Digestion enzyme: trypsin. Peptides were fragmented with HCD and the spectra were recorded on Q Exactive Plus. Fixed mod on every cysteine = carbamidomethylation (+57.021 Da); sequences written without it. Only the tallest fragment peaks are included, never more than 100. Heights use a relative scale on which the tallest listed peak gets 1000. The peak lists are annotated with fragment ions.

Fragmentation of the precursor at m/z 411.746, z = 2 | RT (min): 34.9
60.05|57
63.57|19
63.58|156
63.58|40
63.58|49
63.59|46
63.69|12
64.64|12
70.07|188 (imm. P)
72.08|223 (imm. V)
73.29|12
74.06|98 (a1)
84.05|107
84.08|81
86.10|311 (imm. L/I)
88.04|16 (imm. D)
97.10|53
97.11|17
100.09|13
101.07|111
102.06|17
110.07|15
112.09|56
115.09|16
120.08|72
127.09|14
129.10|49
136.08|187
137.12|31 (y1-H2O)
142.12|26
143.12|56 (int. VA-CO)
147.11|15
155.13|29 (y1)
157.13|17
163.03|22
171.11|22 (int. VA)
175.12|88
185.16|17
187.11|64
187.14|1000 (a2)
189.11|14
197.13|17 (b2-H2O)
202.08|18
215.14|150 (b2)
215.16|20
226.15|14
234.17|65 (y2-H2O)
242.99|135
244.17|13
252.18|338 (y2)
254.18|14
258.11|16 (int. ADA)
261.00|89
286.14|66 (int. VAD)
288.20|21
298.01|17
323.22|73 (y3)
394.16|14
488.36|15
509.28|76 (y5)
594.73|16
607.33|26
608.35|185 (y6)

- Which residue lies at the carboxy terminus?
  Lysine, i.e. K.

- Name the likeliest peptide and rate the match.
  {"TIVADAPK(+8.01)": "99%"}

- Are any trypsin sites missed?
  No missed sites.

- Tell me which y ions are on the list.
  y1, y2, y3, y5 and y6.

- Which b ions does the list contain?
  b2.